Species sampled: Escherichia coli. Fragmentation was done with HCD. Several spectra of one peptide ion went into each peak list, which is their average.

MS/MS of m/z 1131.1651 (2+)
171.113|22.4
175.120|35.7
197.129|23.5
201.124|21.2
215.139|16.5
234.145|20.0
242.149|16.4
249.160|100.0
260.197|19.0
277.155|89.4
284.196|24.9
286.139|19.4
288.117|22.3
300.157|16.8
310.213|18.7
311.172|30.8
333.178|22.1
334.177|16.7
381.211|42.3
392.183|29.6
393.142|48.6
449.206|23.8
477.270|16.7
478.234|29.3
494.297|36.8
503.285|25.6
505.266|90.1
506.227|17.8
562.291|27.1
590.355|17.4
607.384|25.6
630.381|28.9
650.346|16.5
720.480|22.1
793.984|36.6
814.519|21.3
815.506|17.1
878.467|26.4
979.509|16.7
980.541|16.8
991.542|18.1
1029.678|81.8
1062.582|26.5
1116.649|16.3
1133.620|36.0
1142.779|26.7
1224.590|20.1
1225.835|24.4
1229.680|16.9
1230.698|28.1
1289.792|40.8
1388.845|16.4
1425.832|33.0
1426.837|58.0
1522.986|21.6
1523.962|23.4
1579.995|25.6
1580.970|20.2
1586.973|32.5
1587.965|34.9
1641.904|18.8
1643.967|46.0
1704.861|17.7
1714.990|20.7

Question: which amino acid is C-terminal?
Lysine (K).

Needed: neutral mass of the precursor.
It comes to 2260.316 Da, via (m/z − 1.00728) × 2.

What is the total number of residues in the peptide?
20 residues long.

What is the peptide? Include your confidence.
YILDLGPTVM(ox)LPIVIIIFSK [99%]

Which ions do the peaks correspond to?
234.145 = y2 +SK, 381.211 = y3 +F, 494.297 = y4 +I, 607.384 = y5 +I, 720.480 = y6 +I, 1029.678 = y9 +PIV, 1142.779 = y10 +L, 1289.792 = y11 +M(ox), 1388.845 = y12 +V, 1586.973 = y14 +PT, 793.984 = y14^2, 1643.967 = y15 +G, 277.155 = b2 +YI, 505.266 = b4 +LD, 477.270 = y4-NH3, 590.355 = y5-NH3, 1579.995 = y15-CH4SO, 249.160 = a2, 286.139 = int(DLG), 310.213 = int(PIV), 1587.965 = y14 iso1

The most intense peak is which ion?
Ion: a2. m/z: 249.160. Corresponds to the first 2 residues (YI), charge 1+, minus CO.

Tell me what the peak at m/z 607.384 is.
The ion y5 gives the peak at m/z 607.384; it corresponds to the last 5 residues (IIFSK), charge 1+.